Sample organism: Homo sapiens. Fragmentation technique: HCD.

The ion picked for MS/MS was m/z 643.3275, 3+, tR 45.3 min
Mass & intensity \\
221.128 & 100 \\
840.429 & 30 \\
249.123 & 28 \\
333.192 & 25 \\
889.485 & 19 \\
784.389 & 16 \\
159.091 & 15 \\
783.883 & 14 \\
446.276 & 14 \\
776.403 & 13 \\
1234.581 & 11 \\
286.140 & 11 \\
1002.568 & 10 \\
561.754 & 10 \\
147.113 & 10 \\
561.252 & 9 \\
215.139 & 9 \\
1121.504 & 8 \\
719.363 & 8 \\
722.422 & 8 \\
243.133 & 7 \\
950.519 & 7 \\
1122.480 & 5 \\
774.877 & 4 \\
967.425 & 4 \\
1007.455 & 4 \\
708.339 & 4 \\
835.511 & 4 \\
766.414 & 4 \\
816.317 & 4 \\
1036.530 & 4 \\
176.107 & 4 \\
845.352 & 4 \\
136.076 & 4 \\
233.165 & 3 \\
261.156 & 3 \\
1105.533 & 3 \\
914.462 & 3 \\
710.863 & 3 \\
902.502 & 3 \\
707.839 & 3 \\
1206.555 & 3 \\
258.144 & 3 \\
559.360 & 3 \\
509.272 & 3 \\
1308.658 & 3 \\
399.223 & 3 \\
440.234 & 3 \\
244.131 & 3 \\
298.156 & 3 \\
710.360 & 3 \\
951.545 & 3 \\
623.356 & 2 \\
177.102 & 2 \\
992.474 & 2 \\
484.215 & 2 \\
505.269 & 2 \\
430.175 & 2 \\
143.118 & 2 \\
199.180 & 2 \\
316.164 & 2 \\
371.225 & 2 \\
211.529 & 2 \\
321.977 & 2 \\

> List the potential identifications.
1. TFLEEDDKDLYILWK (confidence 0.99)

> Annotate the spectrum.
136.076 imm Y; 147.113 y1; 159.091 imm W; 215.139 int. LE-CO; 221.128 a2; 243.133 int. LE; 244.131 int. DK; 249.123 b2; 316.164 y2-NH3; 333.192 y2; 446.276 y3; 505.269 int. DLYI; 559.360 y4; 710.360 y11-H2O(2+); 710.863 y11-H2O(2+) iso1; 719.363 y11(2+); 722.422 y5; 774.877 y12-H2O(2+); 783.883 y12(2+); 784.389 y12(2+) iso1; 835.511 y6; 840.429 y13(2+); 1206.555 b10

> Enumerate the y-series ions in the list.
y1, y2, y3, y4, y5, y6, y11, y12 and y13.

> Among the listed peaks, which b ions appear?
b2 and b10.

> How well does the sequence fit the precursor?
Compared with the calculated m/z (643.3278), the error amounts to -0.4 ppm.

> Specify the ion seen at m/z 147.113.
Peak m/z 147.113 -> y1: the last residue (K), charge 1+.